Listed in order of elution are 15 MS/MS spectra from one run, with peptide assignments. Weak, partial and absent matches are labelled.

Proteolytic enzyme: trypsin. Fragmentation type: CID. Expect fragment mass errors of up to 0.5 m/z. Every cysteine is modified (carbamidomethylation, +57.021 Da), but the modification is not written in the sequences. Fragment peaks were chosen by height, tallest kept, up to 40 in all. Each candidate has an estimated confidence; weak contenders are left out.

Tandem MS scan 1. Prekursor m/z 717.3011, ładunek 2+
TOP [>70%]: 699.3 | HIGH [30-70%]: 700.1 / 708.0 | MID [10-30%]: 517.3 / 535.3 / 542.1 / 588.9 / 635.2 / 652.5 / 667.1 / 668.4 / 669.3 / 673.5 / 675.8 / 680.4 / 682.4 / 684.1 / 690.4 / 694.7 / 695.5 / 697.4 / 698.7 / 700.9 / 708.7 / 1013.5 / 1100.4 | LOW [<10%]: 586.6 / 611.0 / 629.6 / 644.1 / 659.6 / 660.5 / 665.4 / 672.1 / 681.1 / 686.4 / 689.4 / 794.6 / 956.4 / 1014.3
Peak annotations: precursor-H2O++ = 708.0; y6-H2O = 680.4; y11 = 1100.4; y5 = 535.3; y14++ = 673.5; y10 = 1013.5; y9 = 956.4
Possible identities:
* SSSASGGSNYSSGER isolated at M+1, probability 99%
Intensity explained: 18%; Neutral mass: 1432.588 Da (M+1 peak)

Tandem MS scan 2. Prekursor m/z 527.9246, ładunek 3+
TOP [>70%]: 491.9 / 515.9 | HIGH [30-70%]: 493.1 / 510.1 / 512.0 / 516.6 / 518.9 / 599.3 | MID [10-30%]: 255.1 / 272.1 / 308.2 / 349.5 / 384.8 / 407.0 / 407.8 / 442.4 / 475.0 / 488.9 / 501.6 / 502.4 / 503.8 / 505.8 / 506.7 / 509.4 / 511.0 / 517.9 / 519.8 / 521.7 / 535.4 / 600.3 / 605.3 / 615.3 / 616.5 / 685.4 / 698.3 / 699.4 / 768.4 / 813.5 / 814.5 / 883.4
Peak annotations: b9++ = 491.9; y5 = 599.3; b7++ = 384.8; b8++ = 442.4; b6 = 605.3; y7 = 813.5; y6 = 698.3; b8 = 883.4; precursor-H2O+++ = 521.7; b7 = 768.4; y5 isotope = 600.3; b10++ = 535.4; y7 isotope = 814.5; y8++ = 488.9
Possible identities:
* HPGLEAYDVSYTTK isolated at M+1, probability 90%
Intensity explained: 38%; Neutral mass: 1580.752 Da (M+1 peak)

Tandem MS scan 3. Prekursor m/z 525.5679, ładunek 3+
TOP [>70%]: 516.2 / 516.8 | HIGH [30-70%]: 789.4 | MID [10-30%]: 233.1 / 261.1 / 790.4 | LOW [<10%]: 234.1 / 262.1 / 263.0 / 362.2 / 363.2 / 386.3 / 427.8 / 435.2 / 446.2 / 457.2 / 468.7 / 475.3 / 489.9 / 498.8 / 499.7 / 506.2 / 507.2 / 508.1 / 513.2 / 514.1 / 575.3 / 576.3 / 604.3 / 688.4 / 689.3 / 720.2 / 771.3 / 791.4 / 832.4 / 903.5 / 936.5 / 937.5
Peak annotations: b2-H2O = 233.1
Possible identities:
* HIGNDMWDVAMER isolated at M+1, probability 40%
Neutral mass: 1573.682 Da (M+1 peak)

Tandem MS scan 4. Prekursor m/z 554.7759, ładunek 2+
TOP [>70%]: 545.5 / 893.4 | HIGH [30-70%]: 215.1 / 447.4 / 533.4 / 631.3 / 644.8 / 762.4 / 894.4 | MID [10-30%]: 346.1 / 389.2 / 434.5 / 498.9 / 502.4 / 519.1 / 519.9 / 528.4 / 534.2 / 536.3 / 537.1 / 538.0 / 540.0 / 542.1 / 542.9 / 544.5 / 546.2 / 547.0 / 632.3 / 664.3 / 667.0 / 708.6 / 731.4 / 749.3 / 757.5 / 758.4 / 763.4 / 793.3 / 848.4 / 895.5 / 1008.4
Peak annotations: y7 = 893.4; precursor-H2O++ = 545.5; y7 isotope = 894.4; y5 = 631.3; y6 = 762.4; y7++ = 447.4; b2 = 215.1; y6 isotope = 763.4; y4 = 502.4; y5 isotope = 632.3; b7 = 848.4; b3 = 346.1; y3 = 389.2; y8 = 1008.4
Possible identities:
* VDMMELELK isolated at M+1, probability 99%
Intensity explained: 52%; Neutral mass: 1107.537 Da (M+1 peak)

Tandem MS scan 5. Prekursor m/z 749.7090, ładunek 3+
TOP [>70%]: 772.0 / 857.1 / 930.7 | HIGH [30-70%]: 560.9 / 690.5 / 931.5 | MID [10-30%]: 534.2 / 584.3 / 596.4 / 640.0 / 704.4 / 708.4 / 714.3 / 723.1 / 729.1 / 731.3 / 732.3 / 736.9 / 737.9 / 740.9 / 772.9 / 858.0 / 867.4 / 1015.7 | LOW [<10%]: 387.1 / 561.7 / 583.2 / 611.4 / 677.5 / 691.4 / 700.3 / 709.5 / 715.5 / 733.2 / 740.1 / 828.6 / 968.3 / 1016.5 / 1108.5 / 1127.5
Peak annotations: y17++ = 930.7; y16++ = 857.1; y14++ = 772.0; y10++ = 560.9; y13++ = 690.5; y11++ = 596.4; y12++ = 640.0; b7 = 704.4; b5 = 534.2; y19++ = 1015.7; b8 = 867.4; y15++ = 828.6; y19+++ = 677.5; b11-H2O = 1108.5; b4 = 387.1; b9 = 968.3
Possible identities:
* DTGLFGIYTSAPPDALHDLSR isolated at M+1, probability 99%
Intensity explained: 62%; Neutral mass: 2246.105 Da (M+1 peak)

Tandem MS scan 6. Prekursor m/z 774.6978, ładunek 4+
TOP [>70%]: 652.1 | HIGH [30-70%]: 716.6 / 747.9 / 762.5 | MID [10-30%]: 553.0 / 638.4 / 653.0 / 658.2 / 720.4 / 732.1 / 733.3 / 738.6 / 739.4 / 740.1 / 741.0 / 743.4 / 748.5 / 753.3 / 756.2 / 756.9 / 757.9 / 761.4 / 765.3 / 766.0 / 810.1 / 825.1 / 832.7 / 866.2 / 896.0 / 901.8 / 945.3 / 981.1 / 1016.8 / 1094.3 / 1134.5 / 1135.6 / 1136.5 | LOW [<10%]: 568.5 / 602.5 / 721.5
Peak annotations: no ion series assigned
Possible identities: no peptide assigned
Neutral mass: 3094.762 Da

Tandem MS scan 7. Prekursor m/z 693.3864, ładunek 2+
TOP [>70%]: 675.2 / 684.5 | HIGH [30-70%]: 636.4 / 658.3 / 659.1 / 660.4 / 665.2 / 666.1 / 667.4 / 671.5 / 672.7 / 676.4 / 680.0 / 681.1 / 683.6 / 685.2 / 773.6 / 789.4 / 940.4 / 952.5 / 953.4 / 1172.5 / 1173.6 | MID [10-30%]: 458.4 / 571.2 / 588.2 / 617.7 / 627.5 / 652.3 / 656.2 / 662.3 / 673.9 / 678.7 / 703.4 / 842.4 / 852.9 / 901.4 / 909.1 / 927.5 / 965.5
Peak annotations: precursor-H2O++ = 683.6; y7 = 789.4; y8 = 952.5; y10 = 1172.5; y8 isotope = 953.4; y4 = 458.4; b8 = 927.5; y5 = 571.2
Possible identities:
* VLGYYSMIGLLR isolated at M+1, probability 99%
Intensity explained: 20%; Neutral mass: 1384.758 Da (M+1 peak)

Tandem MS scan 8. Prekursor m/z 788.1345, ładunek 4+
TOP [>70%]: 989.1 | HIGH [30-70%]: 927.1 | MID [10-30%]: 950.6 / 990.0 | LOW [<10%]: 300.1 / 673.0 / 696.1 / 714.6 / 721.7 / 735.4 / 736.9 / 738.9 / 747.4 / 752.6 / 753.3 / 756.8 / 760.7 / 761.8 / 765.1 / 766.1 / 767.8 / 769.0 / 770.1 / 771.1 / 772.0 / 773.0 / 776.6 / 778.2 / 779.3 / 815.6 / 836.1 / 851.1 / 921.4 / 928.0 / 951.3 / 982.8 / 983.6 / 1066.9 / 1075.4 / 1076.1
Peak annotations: y26+++ = 989.1; y24+++ = 927.1; y14++ = 836.1; b3 = 300.1
Possible identities:
* ALDAPIFHVNGDDLEAVVHTCELAAEWR isolated at M+1, probability 45%
Neutral mass: 3148.509 Da (M+1 peak)

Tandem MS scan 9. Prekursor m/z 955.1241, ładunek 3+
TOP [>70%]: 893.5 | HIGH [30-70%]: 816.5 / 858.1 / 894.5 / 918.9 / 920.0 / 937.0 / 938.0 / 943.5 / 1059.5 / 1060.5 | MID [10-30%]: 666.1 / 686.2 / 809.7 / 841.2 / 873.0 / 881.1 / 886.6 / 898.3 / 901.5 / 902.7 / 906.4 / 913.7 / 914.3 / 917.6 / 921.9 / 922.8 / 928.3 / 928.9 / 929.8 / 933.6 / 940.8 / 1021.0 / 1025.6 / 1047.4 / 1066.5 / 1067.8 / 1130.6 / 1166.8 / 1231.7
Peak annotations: b17-H2O++ = 893.5; y8 = 1059.5; b15++ = 816.5; b16-H2O++ = 858.1; b6 = 686.2; y9 = 1130.6; b17++ = 902.7; y10 = 1231.7; b9 = 1025.6; y11++ = 666.1
Possible identities:
* VEAEEQPEISEAYGVTAVPYFVFCK isolated at M+1, probability 90%
Intensity explained: 32%; Neutral mass: 2862.350 Da (M+1 peak)

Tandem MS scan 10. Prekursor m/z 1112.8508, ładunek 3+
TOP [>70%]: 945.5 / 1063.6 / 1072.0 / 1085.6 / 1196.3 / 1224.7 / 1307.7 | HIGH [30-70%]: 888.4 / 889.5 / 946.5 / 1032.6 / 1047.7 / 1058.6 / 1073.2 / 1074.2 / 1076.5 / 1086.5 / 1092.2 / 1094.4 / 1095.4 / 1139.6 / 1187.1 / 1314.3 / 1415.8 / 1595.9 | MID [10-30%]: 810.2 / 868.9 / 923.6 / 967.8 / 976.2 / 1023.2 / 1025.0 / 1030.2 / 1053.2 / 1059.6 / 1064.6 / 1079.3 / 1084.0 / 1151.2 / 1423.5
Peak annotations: y8 = 945.5; b21++ = 1196.3; b22++ = 1224.7; y8 isotope = 946.5; y7 = 888.4; y9 = 1058.6; b20++ = 1139.6; y7 isotope = 889.5; b25++ = 1423.5; b17++ = 967.8; y9 isotope = 1059.6; b14++ = 810.2
Possible identities:
* VGEEERDDYQLIDGVTDIDDLGPWNCALK isolated at M+1, probability 60%
Neutral mass: 3335.531 Da (M+1 peak)

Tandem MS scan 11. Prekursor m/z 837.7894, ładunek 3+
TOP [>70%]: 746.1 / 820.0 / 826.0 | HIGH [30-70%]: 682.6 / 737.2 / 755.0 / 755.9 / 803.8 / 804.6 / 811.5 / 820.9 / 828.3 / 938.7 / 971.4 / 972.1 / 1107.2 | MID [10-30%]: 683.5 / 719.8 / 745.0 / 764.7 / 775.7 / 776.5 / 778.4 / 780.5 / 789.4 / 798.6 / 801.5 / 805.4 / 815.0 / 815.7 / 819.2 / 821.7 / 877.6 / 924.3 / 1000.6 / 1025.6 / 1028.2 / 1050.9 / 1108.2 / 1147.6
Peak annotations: y13++ = 820.0; y11++ = 682.6; y19++ = 1107.2; b17++ = 938.7; y16++ = 971.4; y17++ = 1028.2; b11 = 1147.6; y14++ = 877.6; y8 = 1025.6; b15-H2O++ = 798.6; b10 = 1000.6
Possible identities:
* LAIGTLSTDKFPQIQFDLVFEK isolated at M+1, probability 90%
Intensity explained: 27%; Neutral mass: 2510.346 Da (M+1 peak)

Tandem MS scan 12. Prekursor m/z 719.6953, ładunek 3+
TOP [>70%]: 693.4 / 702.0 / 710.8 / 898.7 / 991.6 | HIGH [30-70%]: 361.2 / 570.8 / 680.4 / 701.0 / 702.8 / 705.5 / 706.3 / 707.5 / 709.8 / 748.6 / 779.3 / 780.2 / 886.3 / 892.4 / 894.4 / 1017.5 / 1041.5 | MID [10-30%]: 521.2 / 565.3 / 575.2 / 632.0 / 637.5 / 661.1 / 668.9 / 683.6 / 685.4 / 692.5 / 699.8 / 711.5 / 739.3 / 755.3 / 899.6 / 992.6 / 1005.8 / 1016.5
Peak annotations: y16++ = 898.7; b18++ = 991.6; y5 = 680.4; y7 = 894.4; y9++ = 570.8; y8 = 1041.5; y6 = 779.3; b3 = 361.2; y4 = 565.3; b12++ = 632.0; b10 = 1016.5; y8++ = 521.2; b14++ = 739.3
Possible identities:
* FNVPTFGPGVVFDVDYQVR isolated at M+1, probability 75%
* FN(deam)VPTFGPGVVFDVDYQVR, probability 15%
The 1 Da shift has two readings: isotope or deamidation.
Neutral mass: 2156.064 Da (M+1 peak)

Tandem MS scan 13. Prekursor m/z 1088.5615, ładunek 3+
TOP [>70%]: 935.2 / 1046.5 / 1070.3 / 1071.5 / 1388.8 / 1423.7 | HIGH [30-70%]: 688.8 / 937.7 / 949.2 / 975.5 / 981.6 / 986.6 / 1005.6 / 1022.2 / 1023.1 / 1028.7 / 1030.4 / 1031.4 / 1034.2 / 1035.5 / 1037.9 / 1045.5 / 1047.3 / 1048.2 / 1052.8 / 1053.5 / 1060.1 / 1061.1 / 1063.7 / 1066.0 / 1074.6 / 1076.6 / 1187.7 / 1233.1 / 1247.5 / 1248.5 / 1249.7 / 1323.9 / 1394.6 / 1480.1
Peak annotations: y10 = 1046.5; b17++ = 935.2; y14 = 1394.6; b20++ = 1066.0; y13 = 1247.5; y13 isotope = 1248.5; y9 = 975.5; b26++ = 1323.9
Possible identities:
* LIEAERPDLIAFTGDNIFGGSATDAAESLLR isolated at M+1, probability 85%
Intensity explained: 23%; Neutral mass: 3262.663 Da (M+1 peak)

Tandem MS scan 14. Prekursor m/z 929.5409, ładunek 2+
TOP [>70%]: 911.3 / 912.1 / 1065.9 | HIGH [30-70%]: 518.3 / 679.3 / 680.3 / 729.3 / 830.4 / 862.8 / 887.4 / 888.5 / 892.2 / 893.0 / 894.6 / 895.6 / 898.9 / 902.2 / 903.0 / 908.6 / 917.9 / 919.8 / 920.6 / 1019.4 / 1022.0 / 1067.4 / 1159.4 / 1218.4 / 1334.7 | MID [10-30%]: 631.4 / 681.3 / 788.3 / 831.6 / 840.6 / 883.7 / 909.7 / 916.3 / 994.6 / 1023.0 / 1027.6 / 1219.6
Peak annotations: y7 = 729.3; y12 = 1334.7; precursor-H2O++ = 919.8; y8 = 830.4; b9 = 1027.6
Possible identities:
* VPNLVEYLVTPLTTGLK isolated at M+1, probability 25%
Neutral mass: 1857.067 Da (M+1 peak)

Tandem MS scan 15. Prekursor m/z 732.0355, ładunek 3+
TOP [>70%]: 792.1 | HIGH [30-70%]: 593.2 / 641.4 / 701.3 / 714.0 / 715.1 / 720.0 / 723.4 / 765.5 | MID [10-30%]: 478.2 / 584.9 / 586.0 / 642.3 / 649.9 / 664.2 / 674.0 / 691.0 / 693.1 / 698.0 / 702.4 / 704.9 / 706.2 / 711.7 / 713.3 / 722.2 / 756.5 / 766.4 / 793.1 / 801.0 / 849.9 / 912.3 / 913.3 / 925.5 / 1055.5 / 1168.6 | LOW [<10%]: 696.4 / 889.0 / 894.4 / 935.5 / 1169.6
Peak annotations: b15-H2O++ = 792.1; b13++ = 715.1; b12++ = 641.4; b14++ = 765.5; y5 = 593.2; y8 = 912.3; y6 = 664.2; b11++ = 584.9; y8 isotope = 913.3; b11 = 1168.6; y4 = 478.2; b15++ = 801.0; b14-H2O++ = 756.5; b10 = 1055.5; b18-H2O++ = 935.5; b11 isotope = 1169.6
Possible identities:
* VPYVPEGLEAIIFTADGDMR isolated at M+1, probability 90%
Intensity explained: 51%; Neutral mass: 2193.085 Da (M+1 peak)